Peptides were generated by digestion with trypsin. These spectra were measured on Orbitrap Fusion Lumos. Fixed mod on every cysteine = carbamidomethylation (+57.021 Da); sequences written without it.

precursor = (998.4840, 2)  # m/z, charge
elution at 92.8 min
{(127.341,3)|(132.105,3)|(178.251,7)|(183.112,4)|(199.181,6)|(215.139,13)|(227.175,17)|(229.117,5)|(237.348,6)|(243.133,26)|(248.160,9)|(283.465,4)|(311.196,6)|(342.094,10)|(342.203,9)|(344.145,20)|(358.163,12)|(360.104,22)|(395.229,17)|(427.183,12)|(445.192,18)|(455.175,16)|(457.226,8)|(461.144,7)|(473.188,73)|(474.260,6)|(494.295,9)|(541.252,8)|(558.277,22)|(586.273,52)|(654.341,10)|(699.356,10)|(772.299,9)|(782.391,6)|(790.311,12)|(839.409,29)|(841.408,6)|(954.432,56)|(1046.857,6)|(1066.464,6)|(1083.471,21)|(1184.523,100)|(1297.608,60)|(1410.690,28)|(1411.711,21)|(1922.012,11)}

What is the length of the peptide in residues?
Peptide length = 17 residues.

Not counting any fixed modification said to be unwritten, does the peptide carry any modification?
Yes. To report: deamidation on N10.

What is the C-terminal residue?
Lysine, K.

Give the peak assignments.
248.160 y2 +TK, 395.229 y3 +F, 494.295 y4 +V, 782.391 y6 +CQ, 839.409 y7 +G, 954.432 y8 +N(+0.98), 1083.471 y9 +E, 1184.523 y10 +T, 1297.608 y11 +I, 1410.690 y12 +L, 243.133 b2 +IE, 358.163 b3 +D, 473.188 b4 +D, 586.273 b5 +I, 699.356 b6 +L, 455.175 b4-18, 215.139 a2, 445.192 a4, 558.277 a5, 199.181 internal IL-28, 227.175 internal IL, 229.117 internal DI, 342.094 internal EDD-18, 342.203 internal DIL, 344.145 internal DDI, 360.104 internal EDD, 457.226 internal DDIL, 461.144 internal N(+0.98)GCQ

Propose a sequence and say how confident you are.
IEDDILITEN(+0.98)GCQVFTK
ID confidence: very strong, 99%

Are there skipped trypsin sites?
It has none.

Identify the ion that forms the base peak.
The peak at m/z 1184.523 belongs to y10, i.e. the last 10 residues (TENGCQVFTK), charge 1+.